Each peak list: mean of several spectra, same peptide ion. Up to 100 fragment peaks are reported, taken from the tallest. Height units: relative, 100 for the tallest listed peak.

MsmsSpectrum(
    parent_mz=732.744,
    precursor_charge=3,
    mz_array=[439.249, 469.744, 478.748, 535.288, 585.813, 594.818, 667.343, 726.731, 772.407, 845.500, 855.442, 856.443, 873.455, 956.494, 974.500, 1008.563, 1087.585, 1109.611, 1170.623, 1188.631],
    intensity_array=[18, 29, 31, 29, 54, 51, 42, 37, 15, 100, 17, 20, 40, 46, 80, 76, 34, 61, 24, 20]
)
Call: KGTIIDSGTTLTYLPELVFK
Probability: 0.90
Other contenders: -
Chemical formula: C102H166N22O31; Calculated monoisotopic mass: 2195.2089 Da; Order not shown by the fragments: K1-G8, L14-K20
Assignments:
- int. PELV, 439.249
- b10-H2O++, 478.748
- b11-H2O++, 535.288
- b12-H2O++, 585.813
- b12++, 594.818
- b13-H2O++, 667.343
- prec-H2O+++, 726.731
- b8+, 772.407
- y7+, 845.500
- b9-H2O+, 855.442
- b9+, 873.455
- b10-H2O+, 956.494
- b10+, 974.500
- y8+, 1008.563
- b11+, 1087.585
- y9+, 1109.611
- b12-H2O+, 1170.623
- b12+, 1188.631

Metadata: The sample was sourced from Zea mays. Fragmentation was carried out by CID.